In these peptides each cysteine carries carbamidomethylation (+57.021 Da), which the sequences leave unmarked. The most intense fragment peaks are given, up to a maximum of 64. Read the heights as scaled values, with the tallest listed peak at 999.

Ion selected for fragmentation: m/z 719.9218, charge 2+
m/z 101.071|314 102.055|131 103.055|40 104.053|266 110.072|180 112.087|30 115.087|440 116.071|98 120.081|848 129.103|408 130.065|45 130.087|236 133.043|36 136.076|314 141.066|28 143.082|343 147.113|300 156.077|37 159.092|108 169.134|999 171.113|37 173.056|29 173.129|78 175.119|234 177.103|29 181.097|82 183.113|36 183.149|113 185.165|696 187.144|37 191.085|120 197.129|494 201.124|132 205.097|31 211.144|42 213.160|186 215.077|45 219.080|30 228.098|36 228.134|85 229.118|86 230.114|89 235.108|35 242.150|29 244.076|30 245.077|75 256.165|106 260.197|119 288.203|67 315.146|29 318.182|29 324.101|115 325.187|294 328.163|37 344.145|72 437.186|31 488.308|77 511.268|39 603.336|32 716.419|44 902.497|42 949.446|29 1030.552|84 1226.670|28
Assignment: VIPVQWIDEVLK
Assignment confidence: confident, 99%
Lower-ranked matches: none close
Chemical formula: C69H111N15O18
Monoisotopic mass: 1437.8232 Da
Matched intensity: 34%
Backbone bonds with an ion: 8 of 11
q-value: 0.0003
From protein: Lon protease (lon, A0ABR9Z3B9)
Residues: 756-767
Protein's organism: Vibrio anguillarum
Precursor neutral mass: 1437.829 Da
Order not shown by the fragments: V1-I2, P3-V4, E9-V10
Fragment ions:
immonium Q: 101.071
immonium E: 102.055
y(1)-H2O+: 129.103
y(1)-NH3+: 130.087
y(1)+: 147.113
immonium W: 159.092
a(2)+: 185.165
b(2)+: 213.160
y(2)+: 260.197
int(PVQ): 325.187
int(DEV): 344.145
y(4)+: 488.308
int(PVQW): 511.268
y(5)+: 603.336
y(6)+: 716.419
y(7)+: 902.497
y(8)+: 1030.552
y(10)+: 1226.670

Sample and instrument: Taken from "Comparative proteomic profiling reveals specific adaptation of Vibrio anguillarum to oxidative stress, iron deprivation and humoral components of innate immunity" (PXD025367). The sample was sourced from Vibrio anguillarum. Proteins were proteolysed with trypsin. Peptides were fragmented with HCD and the spectra were recorded on Q Exactive.